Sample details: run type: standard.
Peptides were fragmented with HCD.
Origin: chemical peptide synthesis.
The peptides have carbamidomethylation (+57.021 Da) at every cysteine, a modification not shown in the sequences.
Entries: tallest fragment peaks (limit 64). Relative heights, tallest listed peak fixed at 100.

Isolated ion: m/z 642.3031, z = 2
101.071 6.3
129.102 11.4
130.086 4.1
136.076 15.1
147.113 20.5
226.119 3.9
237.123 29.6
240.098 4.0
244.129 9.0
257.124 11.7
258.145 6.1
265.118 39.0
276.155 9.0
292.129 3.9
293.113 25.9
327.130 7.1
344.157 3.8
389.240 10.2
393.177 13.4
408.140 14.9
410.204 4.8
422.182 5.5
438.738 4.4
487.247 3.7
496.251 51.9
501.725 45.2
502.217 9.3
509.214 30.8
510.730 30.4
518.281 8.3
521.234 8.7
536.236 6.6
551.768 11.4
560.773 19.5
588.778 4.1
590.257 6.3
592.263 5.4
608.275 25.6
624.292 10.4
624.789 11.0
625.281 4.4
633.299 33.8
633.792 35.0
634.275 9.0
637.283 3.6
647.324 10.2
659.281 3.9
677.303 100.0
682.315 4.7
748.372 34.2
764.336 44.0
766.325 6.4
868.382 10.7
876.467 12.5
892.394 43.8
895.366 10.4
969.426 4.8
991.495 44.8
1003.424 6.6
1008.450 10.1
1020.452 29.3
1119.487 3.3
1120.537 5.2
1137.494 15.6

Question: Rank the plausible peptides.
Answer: YEDKTEELEK - almost certain

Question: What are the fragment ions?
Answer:
496.251 y8++
991.495 y8
265.118 a2
633.792 precursor-NH3++
748.372 y6
633.299 precursor-H2O++
293.113 b2
147.113 y1
560.773 y9++
1137.494 b9
136.076 immonium Y
408.140 b3
876.467 y7
129.102 y1-H2O
551.768 y9-H2O++
895.366 b7
389.240 y3
647.324 y5
1008.450 b8
244.129 int. DK
276.155 y2
518.281 y4
536.236 b4
766.325 b6
258.145 y2-H2O
1120.537 y9
438.738 y7++
130.086 y1-NH3
487.247 y8-H2O++
637.283 b5
1119.487 b9-H2O

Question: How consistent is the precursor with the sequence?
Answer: Error in ppm: -1.0 (calculated m/z 642.3037).

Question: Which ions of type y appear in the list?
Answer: y1, y2, y3, y4, y5, y6, y7, y8 and y9.